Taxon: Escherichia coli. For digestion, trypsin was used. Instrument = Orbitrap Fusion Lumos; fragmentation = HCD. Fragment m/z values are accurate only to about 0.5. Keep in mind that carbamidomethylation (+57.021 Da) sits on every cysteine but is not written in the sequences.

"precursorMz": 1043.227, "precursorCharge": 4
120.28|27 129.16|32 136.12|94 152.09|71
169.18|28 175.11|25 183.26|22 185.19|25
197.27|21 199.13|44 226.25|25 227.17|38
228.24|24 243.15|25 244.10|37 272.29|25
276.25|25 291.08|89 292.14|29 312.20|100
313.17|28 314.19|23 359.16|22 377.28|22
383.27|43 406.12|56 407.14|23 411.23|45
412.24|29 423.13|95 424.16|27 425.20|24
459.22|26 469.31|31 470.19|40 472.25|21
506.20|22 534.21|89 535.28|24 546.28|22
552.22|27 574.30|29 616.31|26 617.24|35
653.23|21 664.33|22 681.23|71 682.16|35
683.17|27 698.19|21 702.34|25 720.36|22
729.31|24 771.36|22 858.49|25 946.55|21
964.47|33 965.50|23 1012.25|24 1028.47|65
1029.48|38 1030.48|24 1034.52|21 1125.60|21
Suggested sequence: CM(ox)DQFPVDVYQGGAGTSVNMNTNEVLANIGLELM(ox)GHQK - 75%; alternatively CMDQFPVDVYQGGAGTSVNM(ox)NTNEVLANIGLELM(ox)GHQK - 10%
The doubt is over which residue is modified.
Precursor neutral mass: 4168.879 Da
Explained peaks (first sequence): 120.28 -> immonium F, 129.16 -> y1-H2O, 136.12 -> immonium Y, 423.13 -> b3, 424.16 -> b3 M+1, 469.31 -> y4, 616.31 -> y5, 681.23 -> b5-NH3, 682.16 -> b5-NH3 M+1, 698.19 -> b5, 720.36 -> y13²⁺, 729.31 -> y6, 858.49 -> y7, 1028.47 -> y9, 1029.48 -> y9 M+1